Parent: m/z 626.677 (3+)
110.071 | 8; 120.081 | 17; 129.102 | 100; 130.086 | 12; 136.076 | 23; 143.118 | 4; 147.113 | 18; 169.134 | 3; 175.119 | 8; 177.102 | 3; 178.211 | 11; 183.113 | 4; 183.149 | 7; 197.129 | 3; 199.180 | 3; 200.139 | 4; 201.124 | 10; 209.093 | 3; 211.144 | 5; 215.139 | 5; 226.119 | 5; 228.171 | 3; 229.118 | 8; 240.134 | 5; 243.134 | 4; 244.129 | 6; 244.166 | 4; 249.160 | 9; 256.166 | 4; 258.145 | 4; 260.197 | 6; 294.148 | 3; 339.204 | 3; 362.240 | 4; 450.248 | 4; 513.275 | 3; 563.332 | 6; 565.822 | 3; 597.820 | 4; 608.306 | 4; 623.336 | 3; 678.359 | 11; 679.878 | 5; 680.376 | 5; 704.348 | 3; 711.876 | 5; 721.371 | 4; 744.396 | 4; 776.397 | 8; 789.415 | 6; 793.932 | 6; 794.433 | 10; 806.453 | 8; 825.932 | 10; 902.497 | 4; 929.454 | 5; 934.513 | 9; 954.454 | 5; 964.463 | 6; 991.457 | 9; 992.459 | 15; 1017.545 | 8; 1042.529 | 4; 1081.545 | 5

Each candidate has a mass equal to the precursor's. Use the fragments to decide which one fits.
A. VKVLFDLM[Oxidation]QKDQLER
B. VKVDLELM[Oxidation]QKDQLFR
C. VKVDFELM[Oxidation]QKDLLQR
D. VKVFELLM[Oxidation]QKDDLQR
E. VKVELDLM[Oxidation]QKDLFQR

E fits best. Series b and y, matched ions: 4 for A, 10 for B, 4 for C, 5 for D and 12 for E.

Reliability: 0.99
Identified fragments: y1 at 175.119 | y3 at 450.248 | y4 at 563.332 | y5 at 678.359 | y6 at 806.453 | y7 at 934.513 | y8 at 1081.545 | y9^2 at 597.820 | y11^2 at 711.876 | y12^2 at 776.397 | y13^2 at 825.932 | b2 at 228.171 | y8-CH4SO at 1017.545 | y9-CH4SO^2 at 565.822 | y11-CH4SO^2 at 679.878 | y12-CH4SO^2 at 744.396 | y13-CH4SO^2 at 793.932 | b2-NH3 at 211.144 | immonium F at 120.081 | y11-CH4SO^2+i at 680.376 | y13-CH4SO^2+i at 794.433